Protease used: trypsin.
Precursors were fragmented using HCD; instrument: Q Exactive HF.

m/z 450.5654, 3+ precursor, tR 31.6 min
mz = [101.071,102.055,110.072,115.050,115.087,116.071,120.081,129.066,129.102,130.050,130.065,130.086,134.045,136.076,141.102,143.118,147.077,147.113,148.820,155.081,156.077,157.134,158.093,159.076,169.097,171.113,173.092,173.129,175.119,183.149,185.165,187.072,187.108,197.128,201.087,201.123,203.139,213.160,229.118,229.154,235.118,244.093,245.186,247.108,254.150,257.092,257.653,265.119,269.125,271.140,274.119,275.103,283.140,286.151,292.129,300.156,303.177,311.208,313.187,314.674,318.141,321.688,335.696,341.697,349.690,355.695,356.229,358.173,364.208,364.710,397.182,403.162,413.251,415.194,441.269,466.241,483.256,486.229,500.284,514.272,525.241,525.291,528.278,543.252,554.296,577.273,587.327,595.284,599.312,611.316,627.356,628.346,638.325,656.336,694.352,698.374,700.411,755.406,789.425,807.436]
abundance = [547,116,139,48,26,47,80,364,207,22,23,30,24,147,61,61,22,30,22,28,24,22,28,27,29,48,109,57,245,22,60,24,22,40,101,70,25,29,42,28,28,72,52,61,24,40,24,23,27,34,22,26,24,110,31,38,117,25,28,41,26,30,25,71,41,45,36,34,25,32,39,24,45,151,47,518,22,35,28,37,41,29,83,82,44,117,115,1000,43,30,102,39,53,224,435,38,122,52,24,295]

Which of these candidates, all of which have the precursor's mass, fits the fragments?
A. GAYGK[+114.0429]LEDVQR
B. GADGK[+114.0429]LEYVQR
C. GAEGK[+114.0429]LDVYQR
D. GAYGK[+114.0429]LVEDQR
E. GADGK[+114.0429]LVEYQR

E
Matched fragment ions of the b and y series: 5 for A, 10 for B, 5 for C, 5 for D and 13 for E.

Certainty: 99%
Ions assigned: y4 = 595.284 | a2 = 101.071 | y3 = 466.241 | y5 = 694.352 | b2 = 129.066 | y6 = 807.436 | y1 = 175.119 | b6 = 656.336 | int DGK[+114.0429] = 415.194 | imm Y = 136.076 | y2 = 303.177 | y4-H2O = 577.273 | imm E = 102.055 | y2-NH3 = 286.151 | int DGK[+114.0429]L = 528.278 | b5 = 543.252 | b3 = 244.093 | int VE-CO = 201.123 | int LV-CO = 185.165 | b6-H2O = 638.325 | b7 = 755.406 | int GK[+114.0429]L = 413.251 | int VE = 229.118 | b5-H2O = 525.241 | a6 = 628.346 | int K[+114.0429]L = 356.229 | int ADGK[+114.0429] = 486.229 | int YQ = 292.129 | y9++ = 611.316 | y7++ = 525.291 | int LV = 213.160 | y1-NH3 = 158.093 | int AD-CO = 159.076 | y6-H2O = 789.425 | int AD = 187.072